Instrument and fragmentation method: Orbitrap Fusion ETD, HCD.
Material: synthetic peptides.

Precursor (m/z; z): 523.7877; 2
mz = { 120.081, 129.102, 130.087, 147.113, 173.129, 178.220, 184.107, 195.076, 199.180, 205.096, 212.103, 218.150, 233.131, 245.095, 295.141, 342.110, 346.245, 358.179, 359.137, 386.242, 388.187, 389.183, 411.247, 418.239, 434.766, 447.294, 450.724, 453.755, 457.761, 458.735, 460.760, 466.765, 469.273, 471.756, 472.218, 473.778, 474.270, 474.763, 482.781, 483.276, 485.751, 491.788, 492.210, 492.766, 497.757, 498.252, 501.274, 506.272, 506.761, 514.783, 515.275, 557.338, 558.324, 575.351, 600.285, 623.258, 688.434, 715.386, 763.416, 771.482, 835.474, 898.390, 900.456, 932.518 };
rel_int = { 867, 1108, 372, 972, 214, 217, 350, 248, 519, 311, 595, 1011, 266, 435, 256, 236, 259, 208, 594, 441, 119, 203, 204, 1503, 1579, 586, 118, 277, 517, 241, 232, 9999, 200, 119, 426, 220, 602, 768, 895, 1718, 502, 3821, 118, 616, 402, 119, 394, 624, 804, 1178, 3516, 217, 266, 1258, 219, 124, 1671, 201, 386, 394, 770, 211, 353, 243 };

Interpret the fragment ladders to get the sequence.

The precursor has m/z 523.7877 and charge 2+, which gives a neutral mass of 1045.561 Da.

y ions in order from the C-terminus, measured from water plus a proton (19.018):
y1 147.113: +128.095 = K
y2 218.150: +71.037 = A
y3 346.245: +128.095 = K
y4 447.294: +101.049 = T
y5 575.351: +128.057 = Q
y6 688.434: +113.083 = L/I
y7 835.474: +147.040 = M(+15.99)
y8 932.518: +97.044 = P
How far from the last y ion to MH+? 114.05 = N

Here is the b series, read from the N-terminus and starting from a proton (1.007):
b2 212.103: +211.096 = possibly N + P (order not shown)
b3 359.137: +147.034 = M(+15.99)
b4 472.218: +113.081 = L/I
b5 600.285: +128.067 = Q
b 900.456: +300.171 = a gap that this step does not resolve
Remaining mass between the last b ion and MH+ - H2O: 128.10 = K

Calculated mass 1045.559 Da; matched peptide NPM[Oxidation]IQTKAK. These steps cannot tell L from I.

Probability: 99%
Assignments: 129.102 is y1-18, 130.087 is y1-17, 147.113 is y1, 184.107 is a2, 195.076 is b2-17, 212.103 is b2, 218.150 is y2, 245.095 is int(PM[Oxidation]), 295.141 is b3-64, 342.110 is b3-17, 346.245 is y3, 358.179 is int(PM[Oxidation]I), 359.137 is b3, 386.242 is y7-64^2, 389.183 is int(M[Oxidation]IQ), 418.239 is y7^2, 434.766 is y8-64^2, 447.294 is y4, 457.761 is y8-18^2, 466.765 is y8^2, 472.218 is b4, 491.788 is prec-64^2, 514.783 is prec-18^2, 515.275 is prec-17^2, 557.338 is y5-18, 558.324 is y5-17, 575.351 is y5, 600.285 is b5, 688.434 is y6, 715.386 is int(PM[Oxidation]IQTK), 771.482 is y7-64, 835.474 is y7, 900.456 is b8, 932.518 is y8